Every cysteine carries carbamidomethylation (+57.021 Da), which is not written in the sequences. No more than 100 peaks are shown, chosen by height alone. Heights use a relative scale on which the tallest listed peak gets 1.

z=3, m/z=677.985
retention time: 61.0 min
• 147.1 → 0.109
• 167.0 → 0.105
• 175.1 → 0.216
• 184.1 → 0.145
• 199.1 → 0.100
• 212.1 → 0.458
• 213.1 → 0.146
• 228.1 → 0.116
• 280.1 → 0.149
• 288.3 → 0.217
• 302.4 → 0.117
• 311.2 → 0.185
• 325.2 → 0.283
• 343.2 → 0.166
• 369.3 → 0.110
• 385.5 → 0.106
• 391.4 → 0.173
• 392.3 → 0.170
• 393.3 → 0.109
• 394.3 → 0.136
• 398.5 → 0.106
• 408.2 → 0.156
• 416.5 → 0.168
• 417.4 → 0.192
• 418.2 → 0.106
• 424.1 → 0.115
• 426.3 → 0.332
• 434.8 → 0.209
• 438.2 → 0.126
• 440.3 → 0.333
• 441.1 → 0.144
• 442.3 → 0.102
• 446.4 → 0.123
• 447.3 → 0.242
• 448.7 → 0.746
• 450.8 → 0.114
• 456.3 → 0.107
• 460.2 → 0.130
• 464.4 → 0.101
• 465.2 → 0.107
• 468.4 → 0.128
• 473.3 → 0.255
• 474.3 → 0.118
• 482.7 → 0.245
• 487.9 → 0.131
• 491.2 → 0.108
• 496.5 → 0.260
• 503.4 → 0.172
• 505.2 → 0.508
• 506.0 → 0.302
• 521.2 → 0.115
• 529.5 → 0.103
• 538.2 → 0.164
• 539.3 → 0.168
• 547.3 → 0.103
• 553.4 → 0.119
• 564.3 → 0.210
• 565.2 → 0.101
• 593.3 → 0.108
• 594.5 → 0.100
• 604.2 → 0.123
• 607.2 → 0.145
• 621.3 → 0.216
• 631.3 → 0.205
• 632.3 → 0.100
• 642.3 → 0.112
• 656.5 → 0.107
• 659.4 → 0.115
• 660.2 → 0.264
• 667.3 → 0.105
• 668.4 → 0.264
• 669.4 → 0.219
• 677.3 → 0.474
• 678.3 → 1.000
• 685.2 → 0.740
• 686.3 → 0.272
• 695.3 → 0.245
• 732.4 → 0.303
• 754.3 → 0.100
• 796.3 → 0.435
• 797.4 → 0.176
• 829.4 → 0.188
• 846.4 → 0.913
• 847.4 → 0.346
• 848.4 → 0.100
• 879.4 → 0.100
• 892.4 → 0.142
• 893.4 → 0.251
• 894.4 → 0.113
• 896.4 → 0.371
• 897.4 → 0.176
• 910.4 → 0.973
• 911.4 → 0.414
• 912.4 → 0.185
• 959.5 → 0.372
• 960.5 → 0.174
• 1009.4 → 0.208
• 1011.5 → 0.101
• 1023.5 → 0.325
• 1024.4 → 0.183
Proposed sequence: GAGHTNM(+15.99)PNLLNTMM(+15.99)ELR (confidence 98%)
Chemical formula: C82H138N26O28S3
Monoisotopic mass: 2030.9336 Da
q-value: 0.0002
Taxon: Homo sapiens
Order not shown by the fragments: G1-T5, P8-N9
Explained peaks: y1 at 175.1, y2 at 288.3, y3 at 417.4, y4 at 564.3, y5 at 695.3, y6 at 796.3, y7 at 910.4, y8 at 1023.5, b5 at 424.1, b6 at 538.2, b7 at 685.2, b7^2 at 343.2, b9 at 896.4, b9^2 at 448.7, b10 at 1009.4, b10^2 at 505.2, y7-17 at 893.4, b6-17 at 521.2, y4 isotope at 565.2, b7 isotope at 686.3, y6 isotope at 797.4, y7-17 isotope at 894.4, b9 isotope at 897.4, y7 isotope at 911.4, y8 isotope at 1024.4

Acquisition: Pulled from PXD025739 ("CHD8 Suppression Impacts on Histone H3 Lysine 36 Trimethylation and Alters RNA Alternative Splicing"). The biological source of the sample is Homo sapiens. Nuclear fraction immunoprecipitation of CHD8 with Protein A-Sepharose; short SDS-PAGE, whole-lane in-gel trypsin digestion, C18 stage-tip desalting; Easy-nLC 1200, 25 cm C18 column, 85 min gradient; Orbitrap Fusion DDA with HCD, ion-trap MS/MS. The peptides come from proteins digested with trypsin. The mass spectrometer used was Orbitrap Fusion, with HCD as the fragmentation method. Fragments were measured at unit resolution, so match them within 0.5 m/z.